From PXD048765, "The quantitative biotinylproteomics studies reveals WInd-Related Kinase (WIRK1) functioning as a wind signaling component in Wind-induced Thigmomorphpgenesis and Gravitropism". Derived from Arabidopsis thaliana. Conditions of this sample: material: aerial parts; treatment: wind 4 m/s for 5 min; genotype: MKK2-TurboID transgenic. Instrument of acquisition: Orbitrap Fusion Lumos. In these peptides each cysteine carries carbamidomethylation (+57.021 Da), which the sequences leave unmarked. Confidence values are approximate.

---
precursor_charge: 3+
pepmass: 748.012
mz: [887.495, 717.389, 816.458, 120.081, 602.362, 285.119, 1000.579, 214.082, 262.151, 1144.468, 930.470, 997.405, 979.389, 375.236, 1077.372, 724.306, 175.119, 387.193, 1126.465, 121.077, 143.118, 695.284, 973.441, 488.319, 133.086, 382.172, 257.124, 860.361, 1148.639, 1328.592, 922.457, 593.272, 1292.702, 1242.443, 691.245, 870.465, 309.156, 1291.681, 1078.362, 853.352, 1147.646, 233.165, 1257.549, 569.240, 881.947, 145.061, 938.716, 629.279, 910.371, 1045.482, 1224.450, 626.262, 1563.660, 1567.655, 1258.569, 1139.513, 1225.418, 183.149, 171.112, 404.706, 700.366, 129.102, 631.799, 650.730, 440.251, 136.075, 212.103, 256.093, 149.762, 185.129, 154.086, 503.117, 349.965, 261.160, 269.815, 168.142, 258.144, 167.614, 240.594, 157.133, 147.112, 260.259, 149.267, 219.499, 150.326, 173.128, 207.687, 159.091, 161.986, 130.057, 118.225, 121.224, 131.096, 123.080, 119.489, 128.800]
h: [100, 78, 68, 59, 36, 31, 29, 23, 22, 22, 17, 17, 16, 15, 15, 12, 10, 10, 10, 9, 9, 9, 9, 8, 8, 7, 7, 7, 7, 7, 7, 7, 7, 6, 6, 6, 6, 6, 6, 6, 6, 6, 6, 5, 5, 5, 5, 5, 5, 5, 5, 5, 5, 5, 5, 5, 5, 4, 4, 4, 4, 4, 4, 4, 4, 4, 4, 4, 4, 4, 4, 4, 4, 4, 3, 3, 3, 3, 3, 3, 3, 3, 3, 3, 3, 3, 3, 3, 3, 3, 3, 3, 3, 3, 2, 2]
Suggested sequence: SGS(ph)APPNMEGSFLAVDNLLSR
Estimated confidence: leaning
Other possibilities: S(ph)GSAPPNMEGSFLAVDNLLSR (doubtful)
The fragments leave the site open.
From protein: Pumilio homolog 6, chloroplastic (APUM6, Q9C5E7)
Taxon: Arabidopsis thaliana
Neutral mass: 2241.014 Da
Peak annotations for the leading candidate:
- y8, 887.50
- y6, 717.39
- y7, 816.46
- immonium F, 120.08
- y5, 602.36
- b4-H3PO4, 285.12
- y9, 1000.58
- b3-H3PO4, 214.08
- y2, 262.15
- b12-H3PO4, 1144.47
- y17++, 930.47
- b11-H3PO4, 997.41
- y3, 375.24
- b11-H2O, 1077.37
- b8-H3PO4, 724.31
- y1, 175.12
- int(AV-CO), 143.12
- y4, 488.32
- b5-H3PO4, 382.17
- y10 isotope, 1148.64
- b14-H3PO4, 1328.59
- b7-H3PO4, 593.27
- b12, 1242.44
- b7, 691.25
- y8-NH3, 870.47
- int(PPN), 309.16
- b11-NH3, 1078.36
- b9-H3PO4, 853.35
- y10, 1147.65
- int(FL-CO), 233.17
- b13-H3PO4, 1257.55
- int(PPNME), 569.24
- y16++, 881.95
- b2, 145.06
- b10-H3PO4, 910.37
- b12-H2O, 1224.45
- int(PPNMEG), 626.26
- b13-H3PO4 isotope, 1258.57
- b12-NH3, 1225.42
- int(AV), 171.11
- y6-NH3, 700.37
- int(PN), 212.10
- int(LA), 185.13
- int(FL), 261.16
- int(LA-CO), 157.13